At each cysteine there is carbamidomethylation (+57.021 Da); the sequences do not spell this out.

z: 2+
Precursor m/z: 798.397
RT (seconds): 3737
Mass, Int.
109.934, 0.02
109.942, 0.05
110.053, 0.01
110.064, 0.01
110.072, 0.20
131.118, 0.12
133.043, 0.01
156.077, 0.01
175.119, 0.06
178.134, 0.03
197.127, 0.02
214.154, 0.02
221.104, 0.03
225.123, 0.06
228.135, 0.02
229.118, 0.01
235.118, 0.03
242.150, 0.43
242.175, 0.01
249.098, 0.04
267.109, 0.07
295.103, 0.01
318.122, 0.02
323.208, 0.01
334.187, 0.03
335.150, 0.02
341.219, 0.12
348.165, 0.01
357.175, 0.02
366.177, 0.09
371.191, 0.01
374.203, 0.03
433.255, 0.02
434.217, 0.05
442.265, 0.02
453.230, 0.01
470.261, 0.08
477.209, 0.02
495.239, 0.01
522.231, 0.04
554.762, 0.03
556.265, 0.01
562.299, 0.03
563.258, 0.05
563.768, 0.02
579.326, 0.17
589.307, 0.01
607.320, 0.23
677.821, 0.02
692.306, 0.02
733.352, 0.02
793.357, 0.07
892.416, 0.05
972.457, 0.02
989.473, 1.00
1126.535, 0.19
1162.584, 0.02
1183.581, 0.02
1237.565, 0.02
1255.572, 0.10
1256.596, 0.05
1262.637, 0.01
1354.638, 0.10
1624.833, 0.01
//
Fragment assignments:
ion	m/z
y1	175.119
y2	335.150
y3	434.217
y4	563.258
y5	692.306
y6	793.357
y7	892.416
y8	989.473
y8^2+	495.239
y9	1126.535
y9^2+	563.768
y10	1255.572
y11	1354.638
y11^2+	677.821
b2	242.150
b3	341.219
b4	470.261
b5	607.320
b10	1162.584
y2-17	318.122
y8-17	972.457
y9-18^2+	554.762
y10-18	1237.565
y12-17^2+	733.352
b2-17	225.123
b3-18	323.208
b4-17	453.230
b5-18	589.307
a2	214.154
a4	442.265
a5	579.326
int(PV)	197.127
int(QV)	228.135
int(VE)	229.118
int(HP)	235.118
int(EH-18)	249.098
int(EH)	267.109
int(HPV)	334.187
int(VEH-18)	348.165
int(QVE)	357.175
int(VEH)	366.177
int(PVTEE)	556.265
immonium H	110.072
immonium C(cam)	133.043
Suggested sequence: LQVEHPVTEEVCR [firm, 99%]
Monoisotopic mass: 1594.7773 Da | Protein: Methylcrotonoyl-coa carboxylase biotinylated subunitprotein-like protein (LtaPh_3136200, A0A640KPA4) | Location: 350-362 | Taxon: Leishmania tarentolae | Observed mass: 1594.779 Da

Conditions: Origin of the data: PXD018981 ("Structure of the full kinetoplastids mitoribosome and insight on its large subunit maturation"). Organisms in this study: Leishmania tarentolae and Trypanosoma cruzi cruzi. The digest was prepared with trypsin. Spectra were recorded on Q Exactive using HCD fragmentation.